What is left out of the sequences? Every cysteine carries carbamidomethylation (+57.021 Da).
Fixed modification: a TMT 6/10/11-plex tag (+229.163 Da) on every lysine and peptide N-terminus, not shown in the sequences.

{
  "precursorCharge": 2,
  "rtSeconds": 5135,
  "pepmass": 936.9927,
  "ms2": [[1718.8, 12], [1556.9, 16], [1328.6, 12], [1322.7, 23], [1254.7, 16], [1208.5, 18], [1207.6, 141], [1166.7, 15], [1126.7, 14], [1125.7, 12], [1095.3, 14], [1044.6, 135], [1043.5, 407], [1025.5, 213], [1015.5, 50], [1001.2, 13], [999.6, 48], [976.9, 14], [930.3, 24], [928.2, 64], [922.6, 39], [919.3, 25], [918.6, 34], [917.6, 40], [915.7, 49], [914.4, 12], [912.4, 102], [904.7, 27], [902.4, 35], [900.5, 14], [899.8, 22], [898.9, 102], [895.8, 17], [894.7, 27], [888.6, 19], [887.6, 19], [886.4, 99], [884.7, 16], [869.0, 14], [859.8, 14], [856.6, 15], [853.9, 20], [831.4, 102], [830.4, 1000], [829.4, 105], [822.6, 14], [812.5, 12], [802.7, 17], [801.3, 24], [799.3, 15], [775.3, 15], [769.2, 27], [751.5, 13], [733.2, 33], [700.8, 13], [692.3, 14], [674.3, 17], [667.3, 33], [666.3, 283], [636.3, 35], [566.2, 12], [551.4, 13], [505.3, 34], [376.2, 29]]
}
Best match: SAYDYTIPPMEK (99%)
Mods: only the fixed ones
Calculated monoisotopic mass: 1871.9745 Da
Mass error: -1.9 ppm
Intensity explained: 74%
Backbone bonds with an ion: 8 of 11
From protein: Deoxyuridine 5'-triphosphate nucleotidohydrolase, mitochondrial (DUT, P33316)
Taxon: Homo sapiens
Termini: one end was not made by the enzyme
Residues whose order the peaks leave open: S1-Y3
Explained peaks: y1+ (376.2) | y2+ (505.3) | y3+ (636.3) | y5+ (830.4) | y7+ (1044.6) | y8+ (1207.6) | y9+ (1322.7) | b4+ (666.3) | b5+ (829.4) | b6+ (930.3) | b7+ (1043.5) | b6-H2O+ (912.4) | b7-H2O+ (1025.5) | a5+ (801.3) | a6+ (902.4) | a7+ (1015.5) | p-H2O++ (928.2) | b4+ isotope (667.3) | y5+ isotope (831.4) | y8+ isotope (1208.5)

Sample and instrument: Species: Homo sapiens. Conditions of this sample: fraction: 5. Enzyme: trypsin. Instrument: Orbitrap Fusion Lumos; fragmentation: CID. Low-resolution MS/MS; allow 0.5 m/z on fragment masses.